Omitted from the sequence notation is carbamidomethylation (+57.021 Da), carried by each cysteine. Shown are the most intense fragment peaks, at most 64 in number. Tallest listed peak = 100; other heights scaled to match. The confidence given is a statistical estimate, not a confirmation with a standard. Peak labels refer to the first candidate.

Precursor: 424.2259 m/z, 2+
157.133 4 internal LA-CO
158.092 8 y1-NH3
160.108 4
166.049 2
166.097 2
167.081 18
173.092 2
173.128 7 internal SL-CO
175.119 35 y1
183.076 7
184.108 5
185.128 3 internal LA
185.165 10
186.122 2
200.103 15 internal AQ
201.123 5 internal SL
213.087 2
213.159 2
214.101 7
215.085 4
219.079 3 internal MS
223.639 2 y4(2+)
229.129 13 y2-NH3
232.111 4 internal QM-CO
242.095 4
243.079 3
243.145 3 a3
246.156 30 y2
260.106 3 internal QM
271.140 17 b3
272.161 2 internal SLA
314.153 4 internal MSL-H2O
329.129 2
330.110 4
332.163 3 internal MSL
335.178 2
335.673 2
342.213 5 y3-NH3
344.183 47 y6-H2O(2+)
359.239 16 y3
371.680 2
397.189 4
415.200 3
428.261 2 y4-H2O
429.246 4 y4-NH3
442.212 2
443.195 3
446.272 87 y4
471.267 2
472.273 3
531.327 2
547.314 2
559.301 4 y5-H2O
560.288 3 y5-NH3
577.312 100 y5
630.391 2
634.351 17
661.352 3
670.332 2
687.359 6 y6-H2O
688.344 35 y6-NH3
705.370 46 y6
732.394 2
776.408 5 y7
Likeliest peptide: AAQMSLAR
Estimated probability: 0.99
Theoretical neutral mass: 846.4382 Da; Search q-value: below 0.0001; Protein's organism: Ruegeria pomeroyi; Precursor neutral mass: 846.437 Da; Order not shown by the fragments: none

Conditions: The study's record names Alteromonas macleodii and Ruegeria pomeroyi DSS-3. Experimental condition: strain: DSS-3; material: cells; medium: acetate. The digesting enzyme was trypsin. The mass spectrometer used for acquisition was Orbitrap Fusion.